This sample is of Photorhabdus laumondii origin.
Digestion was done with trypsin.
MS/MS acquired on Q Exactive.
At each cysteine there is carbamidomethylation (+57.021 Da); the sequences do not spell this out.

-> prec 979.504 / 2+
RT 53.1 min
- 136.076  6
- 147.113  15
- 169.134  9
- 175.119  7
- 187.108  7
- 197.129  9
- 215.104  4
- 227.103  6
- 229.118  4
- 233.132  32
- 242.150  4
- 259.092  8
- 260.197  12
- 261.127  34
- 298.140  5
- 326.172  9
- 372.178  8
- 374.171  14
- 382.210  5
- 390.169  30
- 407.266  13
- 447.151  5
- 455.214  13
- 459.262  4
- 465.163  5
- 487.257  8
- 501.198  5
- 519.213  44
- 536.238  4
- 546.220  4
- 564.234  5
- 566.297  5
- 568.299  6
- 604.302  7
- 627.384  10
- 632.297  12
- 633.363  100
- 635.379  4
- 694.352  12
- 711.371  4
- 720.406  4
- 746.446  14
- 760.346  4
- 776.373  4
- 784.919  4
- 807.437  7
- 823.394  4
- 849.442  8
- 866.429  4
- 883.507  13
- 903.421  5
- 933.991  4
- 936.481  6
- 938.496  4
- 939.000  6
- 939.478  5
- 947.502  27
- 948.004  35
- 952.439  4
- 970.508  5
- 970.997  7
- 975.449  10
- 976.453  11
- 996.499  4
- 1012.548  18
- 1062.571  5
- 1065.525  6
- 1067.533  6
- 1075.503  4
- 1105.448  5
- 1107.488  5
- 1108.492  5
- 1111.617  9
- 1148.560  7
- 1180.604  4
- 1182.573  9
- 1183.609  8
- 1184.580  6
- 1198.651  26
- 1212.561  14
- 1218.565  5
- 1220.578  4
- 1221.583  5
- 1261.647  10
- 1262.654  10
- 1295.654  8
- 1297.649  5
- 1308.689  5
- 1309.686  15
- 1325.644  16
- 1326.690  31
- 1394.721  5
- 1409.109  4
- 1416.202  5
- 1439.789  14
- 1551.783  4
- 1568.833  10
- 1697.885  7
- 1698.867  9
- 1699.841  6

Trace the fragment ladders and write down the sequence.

The precursor appears at m/z 979.504 with charge 2+; its neutral mass is 1956.993 Da.

The y-ion series, read from the C-terminus, with a start of 19.018 (water plus a proton):
y1 147.113: +128.095 = K
y2 260.197: +113.084 = L/I
y3 407.266: +147.069 = F
y5 633.363: +226.097 = a gap that could be E + P
y6 746.446: +113.083 = L/I
y7 883.507: +137.061 = H
y8 1012.548: +129.041 = E
y9 1111.617: +99.069 = V
y10 1198.651: +87.034 = S
y12 1439.789: +241.138 = a gap that could be L/I + Q
y13 1568.833: +129.044 = E
y14 1697.885: +129.052 = E
Gap from the last y ion to MH+: 260.12 = a gap that could be L/I + M(+15.99), or P + Y

With a proton (1.007) as the starting point, the b ladder from the N-terminus reads:
b2 261.127: +260.120 = a gap that could be L/I + M(+15.99), or P + Y
b3 390.169: +129.042 = E
b4 519.213: +129.044 = E
b5 632.297: +113.084 = L/I
b(n) 1075.503: +443.206 = a stretch that the mass alone does not identify
b(n) 1212.561: +137.058 = H
b(n) 1325.644: +113.083 = L/I

The complement of y 1198.651 lies 128.06 from b 632.297: Q

These singly charged ions give only part of the sequence: <260.120>EELQSVEHL<226.097>FLK. Read L as L or I.

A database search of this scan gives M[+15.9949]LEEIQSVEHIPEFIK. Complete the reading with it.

260.120: M[+15.9949]L, 260.119 by calculation
226.097: PE, 226.095 by calculation
Whole peptide: calculated 1956.987 Da, measured 1956.993.

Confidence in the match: 0.99
Fragment annotation: 147.113 = y1+; 260.197 = y2+; 407.266 = y3+; 633.363 = y5+; 746.446 = y6+; 883.507 = y7+; 1012.548 = y8+; 1111.617 = y9+; 1198.651 = y10+; 1439.789 = y12+; 720.406 = y12++; 1568.833 = y13+; 784.919 = y13++; 1697.885 = y14+; 849.442 = y14++; 261.127 = b2+; 390.169 = b3+; 519.213 = b4+; 632.297 = b5+; 1075.503 = b9+; 1212.561 = b10+; 1325.644 = b11+; 776.373 = b13++; 1308.689 = y11-H2O+; 1309.686 = y11-NH3+; 197.129 = b2-CH4SO+; 326.172 = b3-CH4SO+; 455.214 = b4-CH4SO+; 501.198 = b4-H2O+; 568.299 = b5-CH4SO+; 1148.560 = b10-CH4SO+; 1261.647 = b11-CH4SO+; 233.132 = a2+; 604.302 = a5+; 1184.580 = a10+; 1297.649 = a11+; 947.502 = precursor-CH4SO++; 970.997 = precursor-NH3++; 187.108 = SV internal; 227.103 = PE internal; 229.118 = VE internal; 242.150 = IQ internal; 259.092 = EE internal; 372.178 = LEE internal; 374.171 = PEF internal; 487.257 = IPEF internal; 948.004 = precursor-CH4SO++ isotope; 1262.654 = b11-CH4SO+ isotope; 1698.867 = y14+ isotope